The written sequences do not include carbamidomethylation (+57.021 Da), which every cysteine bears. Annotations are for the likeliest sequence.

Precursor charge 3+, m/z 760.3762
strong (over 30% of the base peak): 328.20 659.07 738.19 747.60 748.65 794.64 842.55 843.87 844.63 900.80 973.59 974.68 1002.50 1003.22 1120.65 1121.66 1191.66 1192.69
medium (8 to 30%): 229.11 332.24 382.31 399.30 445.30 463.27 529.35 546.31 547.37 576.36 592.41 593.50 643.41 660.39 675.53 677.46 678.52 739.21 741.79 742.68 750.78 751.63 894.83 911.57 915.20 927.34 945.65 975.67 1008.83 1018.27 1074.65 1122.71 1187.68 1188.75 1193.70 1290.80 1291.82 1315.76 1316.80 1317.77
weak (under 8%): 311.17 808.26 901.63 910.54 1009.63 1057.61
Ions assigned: no assignments
Ranking: none found
Measured neutral mass: 2278.107 Da

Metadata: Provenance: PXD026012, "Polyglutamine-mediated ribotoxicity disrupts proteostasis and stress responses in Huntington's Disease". Species in the dataset: Homo sapiens and Mus musculus. Recorded for this sample: method: CID, ion trap MS/MS peak list (MaxQuant). The protease here was trypsin. Fragment masses are of low resolution, good to about 0.5 m/z.